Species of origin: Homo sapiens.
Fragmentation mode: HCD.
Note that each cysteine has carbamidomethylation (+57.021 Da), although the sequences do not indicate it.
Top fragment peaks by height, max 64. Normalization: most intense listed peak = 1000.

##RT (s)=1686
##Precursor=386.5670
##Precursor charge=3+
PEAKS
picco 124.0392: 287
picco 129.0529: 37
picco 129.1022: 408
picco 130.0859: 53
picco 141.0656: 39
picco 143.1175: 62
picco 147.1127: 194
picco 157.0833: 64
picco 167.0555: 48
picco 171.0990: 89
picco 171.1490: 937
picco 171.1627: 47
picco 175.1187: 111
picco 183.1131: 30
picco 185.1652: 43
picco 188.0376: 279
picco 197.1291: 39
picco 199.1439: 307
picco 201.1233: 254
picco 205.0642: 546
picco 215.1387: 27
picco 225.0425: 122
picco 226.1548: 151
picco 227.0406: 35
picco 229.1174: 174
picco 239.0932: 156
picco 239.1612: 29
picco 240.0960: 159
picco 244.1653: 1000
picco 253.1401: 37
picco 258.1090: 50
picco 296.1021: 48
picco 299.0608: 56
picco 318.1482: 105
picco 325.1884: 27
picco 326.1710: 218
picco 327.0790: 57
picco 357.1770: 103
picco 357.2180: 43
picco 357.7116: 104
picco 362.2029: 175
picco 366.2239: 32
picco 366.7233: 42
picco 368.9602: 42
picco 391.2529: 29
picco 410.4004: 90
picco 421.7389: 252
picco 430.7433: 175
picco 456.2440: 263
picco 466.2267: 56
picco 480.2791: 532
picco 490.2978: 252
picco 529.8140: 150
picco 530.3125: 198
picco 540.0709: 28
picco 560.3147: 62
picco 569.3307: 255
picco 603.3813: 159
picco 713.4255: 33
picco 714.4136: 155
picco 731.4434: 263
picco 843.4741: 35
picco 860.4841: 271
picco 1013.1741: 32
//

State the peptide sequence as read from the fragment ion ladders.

Taking the precursor at m/z 386.5670 with its charge of 3+, we get a neutral mass of 1156.679 Da.

The y series is read from the C-terminus and starts from water plus a proton (19.018):
y1 147.1127: +128.0949 = K
y3 362.2029: +215.0902 = a gap that may be N + T, or Q + S (this step gives no order)
y4 490.2978: +128.0949 = K
y5 603.3813: +113.0835 = L/I
y6 731.4434: +128.0621 = Q
y7 860.4841: +129.0407 = E
From: last y ion; to: whole peptide (MH+); difference: 297.20 = residues not identified by this step

Combined: <gap 297.20>EQLK<gap 215.0902>K. These steps give only the mass of each gap. Each L may be isoleucine.

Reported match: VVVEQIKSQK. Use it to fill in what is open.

297.20: VVV, 297.205 by calculation
215.0902: SQ, 215.091 by calculation
The peptide's calculated mass is 1156.682 Da.

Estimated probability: 0.99
Ions assigned: 171.1490 is a2, 480.2791 is y8++, 129.1022 is y1-H2O, 199.1439 is b2, 860.4841 is y7, 731.4434 is y6, 456.2440 is int VVEQ, 201.1233 is int VE-CO, 490.2978 is y4, 421.7389 is y7-H2O++, 530.3125 is y9++ isotope, 147.1127 is y1, 362.2029 is y3, 430.7433 is y7++, 229.1174 is int VE, 240.0960 is int EQ-H2O, 603.3813 is y5, 714.4136 is y6-NH3, 529.8140 is y9++, 357.7116 is y6-NH3++, 357.1770 is int VEQ, 130.0859 is y1-NH3, 258.1090 is int EQ, 357.2180 is y6-H2O++, 713.4255 is y6-H2O, 366.2239 is y6++